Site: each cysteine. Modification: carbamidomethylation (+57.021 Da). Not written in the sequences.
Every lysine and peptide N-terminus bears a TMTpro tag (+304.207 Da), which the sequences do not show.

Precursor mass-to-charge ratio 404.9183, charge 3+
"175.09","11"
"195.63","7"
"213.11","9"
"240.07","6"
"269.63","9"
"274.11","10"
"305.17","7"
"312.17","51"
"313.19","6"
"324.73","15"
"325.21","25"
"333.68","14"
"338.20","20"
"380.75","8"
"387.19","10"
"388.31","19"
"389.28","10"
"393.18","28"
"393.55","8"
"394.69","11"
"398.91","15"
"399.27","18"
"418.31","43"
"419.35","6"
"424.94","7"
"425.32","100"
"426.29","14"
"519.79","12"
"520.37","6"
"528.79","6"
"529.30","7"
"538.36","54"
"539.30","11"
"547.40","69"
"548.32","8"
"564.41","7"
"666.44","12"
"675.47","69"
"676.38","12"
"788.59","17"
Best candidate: LEQLLHR
Posterior probability: 0.99
Modified residues: only the fixed ones; Chemical formula: C48[13C]7H94N14[15N]2O14; Monoisotopic mass: 1211.7311 Da; Precursor error: +1.6 ppm; Species: Streptomyces formicae; Order not fixed by the main ion series: none
What each peak is: 175.09 -> y1; 312.17 -> y2; 425.32 -> y3; 538.36 -> y4; 269.63 -> y4²⁺; 666.44 -> y5; 333.68 -> y5²⁺; 418.31 -> b1; 547.40 -> b2; 675.47 -> b3; 788.59 -> b4; 394.69 -> b4²⁺; 519.79 -> b6²⁺; 529.30 -> b2-H2O; 399.27 -> precursor-H2O³⁺; 419.35 -> b1+i; 426.29 -> y3+i; 539.30 -> y4+i; 548.32 -> b2+i; 676.38 -> b3+i

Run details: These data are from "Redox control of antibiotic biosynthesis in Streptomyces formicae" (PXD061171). Sample species: Streptomyces formicae. Peptides were produced with trypsin as the protease. Instrument: Orbitrap Eclipse; fragmentation: CID. Low-resolution MS/MS; allow 0.5 m/z on fragment masses.